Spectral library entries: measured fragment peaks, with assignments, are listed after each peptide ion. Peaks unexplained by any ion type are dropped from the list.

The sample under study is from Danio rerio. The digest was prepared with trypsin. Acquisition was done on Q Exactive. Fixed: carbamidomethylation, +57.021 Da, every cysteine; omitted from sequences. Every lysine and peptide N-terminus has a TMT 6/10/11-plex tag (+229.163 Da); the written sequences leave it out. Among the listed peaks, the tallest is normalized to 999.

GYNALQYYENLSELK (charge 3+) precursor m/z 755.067
- 101.072  64 [Q immonium]
- 136.076  976 [Y immonium]
- 230.171  348 [whole tag]
- 242.150  37 [internal LQ]
- 244.093  47 [internal EN]
- 265.119  71 [internal YE-CO]
- 293.114  55 [internal YE]
- 376.276  547 [y1]
- 407.158  46 [internal YEN]
- 422.260  47 [a2]
- 450.256  125 [b2]
- 489.361  420 [y2]
- 536.306  39 [a3]
- 564.297  521 [b3]
- 607.341  238 [a4]
- 618.403  198 [y3]
- 635.336  999 [b4]
- 705.434  533 [y4]
- 720.424  60 [a5]
- 748.419  559 [b5]
- 848.481  137 [a6]
- 876.477  671 [b6]
- 932.566  46 [y6]
- 1039.538  68 [b7]
Conf.: 0.99

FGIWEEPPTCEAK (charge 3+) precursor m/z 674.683
- 102.056  195 [E immonium]
- 120.081  154 [F immonium]
- 159.092  266 [W immonium]
- 171.113  401 [internal GI]
- 199.108  145 [internal PT]
- 230.171  917 [whole tag]
- 376.276  714 [y1]
- 377.239  438 [b1]
- 434.261  701 [b2]
- 447.312  990 [y2]
- 516.275  186 [y7(2+)]
- 519.349  581 [a3]
- 547.345  869 [b3]
- 576.356  474 [y3]
- 705.432  378 [a4]
- 733.423  999 [b4]
- 736.388  258 [y4]
- 837.431  416 [y5]
- 862.465  690 [b5]
- 934.482  419 [y6]
- 991.508  444 [b6]
Conf.: 0.99

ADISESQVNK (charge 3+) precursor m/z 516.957
- 101.072  54 [Q immonium]
- 102.056  236 [E immonium]
- 230.171  934 [whole tag]
- 301.208  92 [b1]
- 376.277  492 [y1]
- 416.236  999 [b2]
- 473.294  180 [y2-NH3]
- 490.319  927 [y2]
- 529.320  563 [b3]
- 589.388  339 [y3]
- 598.341  473 [b4-H2O]
- 616.353  432 [b4]
- 700.421  72 [y4-NH3]
- 717.400  74 [a5]
- 745.395  295 [b5]
- 804.431  65 [a6]
- 832.428  95 [b6]
Conf.: 0.99

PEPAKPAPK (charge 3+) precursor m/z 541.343
- 230.171  999 [whole tag]
- 376.276  200 [y1]
- 428.270  99 [a2]
- 456.266  207 [b2]
- 473.329  547 [y2]
- 491.313  33 [b5(2+)]
- 526.356  102 [y3-H2O]
- 544.370  31 [y3]
- 575.357  67 [b7(2+)]
- 583.888  236 [y7(2+)]
- 641.424  261 [y4]
Conf.: 0.99

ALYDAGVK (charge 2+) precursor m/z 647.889
- 136.076  37 [Y immonium]
- 230.170  999 [whole tag]
- 244.093  18 [internal DAG]
- 273.212  223 [a1]
- 301.207  431 [b1]
- 359.249  18 [y1-NH3]
- 376.276  434 [y1]
- 386.297  92 [a2]
- 414.292  250 [b2]
- 475.344  83 [y2]
- 532.366  141 [y3]
- 549.361  49 [a3]
- 577.354  79 [b3]
- 603.403  350 [y4]
- 692.382  450 [b4]
- 700.424  17 [y5-H2O]
- 718.430  138 [y5]
- 763.418  83 [b5]
- 820.441  160 [b6]
- 881.493  85 [y6]
- 891.515  43 [a7]
- 919.508  51 [b7]
- 994.578  67 [y7]
Conf.: 0.99